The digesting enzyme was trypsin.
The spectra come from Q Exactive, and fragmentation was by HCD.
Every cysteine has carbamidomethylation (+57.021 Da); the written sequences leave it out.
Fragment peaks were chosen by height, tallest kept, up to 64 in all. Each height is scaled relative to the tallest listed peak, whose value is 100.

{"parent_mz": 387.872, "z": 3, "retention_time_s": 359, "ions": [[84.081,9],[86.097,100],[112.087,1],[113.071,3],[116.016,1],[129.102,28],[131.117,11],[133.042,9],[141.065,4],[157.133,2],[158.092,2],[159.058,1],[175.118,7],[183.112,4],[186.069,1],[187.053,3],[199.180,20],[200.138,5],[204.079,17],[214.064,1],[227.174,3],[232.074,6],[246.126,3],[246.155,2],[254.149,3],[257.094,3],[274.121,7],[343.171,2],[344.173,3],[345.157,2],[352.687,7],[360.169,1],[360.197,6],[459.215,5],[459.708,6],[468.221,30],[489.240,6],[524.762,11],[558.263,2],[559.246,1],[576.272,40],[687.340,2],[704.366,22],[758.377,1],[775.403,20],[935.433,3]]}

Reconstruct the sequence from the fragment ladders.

For the precursor at m/z 387.872 in charge state 3+, the neutral mass is 1160.594 Da.

y ions in order from the C-terminus, measured from water plus a proton (19.018):
y1 175.118: +156.100 = R
y2 246.155: +71.037 = A
y3 360.197: +114.042 = N
y4 489.240: +129.043 = E
y5 576.272: +87.032 = S
y6 704.366: +128.094 = K
y7 775.403: +71.037 = A
y8 935.433: +160.030 = C(+57.02)
Subtract the last y ion from the whole peptide (MH+): 226.17 = maybe L/I + L/I

Result: [226.17]CAKSENAR, incomplete where a mass is shown.

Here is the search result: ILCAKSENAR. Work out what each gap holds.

IL accounts for the 226.17 gap (calc. 226.168).
The whole peptide comes to 1160.597 Da, against 1160.594 measured.

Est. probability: 0.99
Peak labels:
84.08	Imm-K-NH3
86.10	Imm-L/I
112.09	Imm-R-NH3
133.04	Imm-C(cam)
158.09	y1-NH3
175.12	y1
199.18	a2
200.14	int(AK)
204.08	int(CA-CO)
227.17	b2
232.07	int(CA)
246.13	int(LC-CO)
246.16	y2
274.12	int(LC)
343.17	y3-NH3
344.17	y6-NH3 2+
345.16	int(LCA)
352.69	y6 2+
360.17	int(CAK)
360.20	y3
459.22	y8-H2O 2+
459.71	y8-NH3 2+
468.22	y8 2+
489.24	y4
524.76	y9 2+
558.26	y5-H2O
559.25	y5-NH3
576.27	y5
687.34	y6-NH3
704.37	y6
758.38	y7-NH3
775.40	y7
935.43	y8